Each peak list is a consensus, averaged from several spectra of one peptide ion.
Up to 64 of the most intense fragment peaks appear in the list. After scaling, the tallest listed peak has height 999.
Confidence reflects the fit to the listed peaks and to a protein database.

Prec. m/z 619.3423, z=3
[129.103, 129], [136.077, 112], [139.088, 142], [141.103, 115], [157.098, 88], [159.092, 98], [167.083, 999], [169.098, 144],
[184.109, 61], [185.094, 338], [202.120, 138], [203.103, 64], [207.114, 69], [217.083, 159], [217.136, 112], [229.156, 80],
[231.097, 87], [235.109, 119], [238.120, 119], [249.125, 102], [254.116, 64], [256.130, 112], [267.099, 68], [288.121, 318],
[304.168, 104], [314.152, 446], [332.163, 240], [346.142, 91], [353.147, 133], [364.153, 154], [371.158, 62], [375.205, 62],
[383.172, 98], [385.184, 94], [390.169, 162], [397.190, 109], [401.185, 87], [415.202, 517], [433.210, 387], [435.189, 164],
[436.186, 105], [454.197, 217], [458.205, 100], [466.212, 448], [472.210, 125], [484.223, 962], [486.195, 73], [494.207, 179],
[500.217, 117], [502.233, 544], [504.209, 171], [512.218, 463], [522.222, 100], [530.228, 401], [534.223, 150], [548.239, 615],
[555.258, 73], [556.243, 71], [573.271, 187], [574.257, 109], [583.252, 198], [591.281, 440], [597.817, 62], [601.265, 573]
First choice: TELAQLQASAEQAAALLK, 0.60
Fragment annotation: 415.202: b4; 129.103: y1-H2O; 231.097: b2; 203.103: a2

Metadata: This sample is of Escherichia coli origin. The peptide ions were fragmented by HCD.